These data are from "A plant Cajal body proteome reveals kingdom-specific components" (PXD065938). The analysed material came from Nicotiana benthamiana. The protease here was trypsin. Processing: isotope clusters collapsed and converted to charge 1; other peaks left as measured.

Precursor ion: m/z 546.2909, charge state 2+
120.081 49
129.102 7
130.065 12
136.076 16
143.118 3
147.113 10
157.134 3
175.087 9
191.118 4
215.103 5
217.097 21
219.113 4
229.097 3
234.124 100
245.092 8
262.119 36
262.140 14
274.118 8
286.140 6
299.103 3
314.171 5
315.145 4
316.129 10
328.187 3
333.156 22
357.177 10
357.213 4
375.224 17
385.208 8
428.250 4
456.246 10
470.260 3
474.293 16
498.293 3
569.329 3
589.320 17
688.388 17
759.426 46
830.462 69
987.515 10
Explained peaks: 120.081 imm(F), 129.102 y1-H2O, 147.113 y1, 191.118 int. FA-CO, 215.103 int. VD, 219.113 int. FA, 234.124 a2, 245.092 b2-NH3, 262.119 b2, 262.140 y2, 286.140 int. AVD, 314.171 int. VDV, 315.145 b3-H2O, 316.129 b3-NH3, 328.187 int. DVL, 333.156 b3, 357.177 int. AAVD, 357.213 y3-H2O, 375.224 y3, 385.208 int. AVDV, 474.293 y4, 589.320 y5, 688.388 y6, 759.426 y7, 830.462 y8
Top candidate: NFAAVDVLDK, near certain
Modifications: none | Precursor error: +1.3 ppm | Intensity explained: 82% | Backbone bonds with an ion: 8 of 9 | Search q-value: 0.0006 | From protein: Ribulose bisphosphate carboxylase large chain (rbcL, Q3C1J4) | Residues: 468-477 | Cleavage: one end was not made by the enzyme | Stretches of unproven order: N1-F2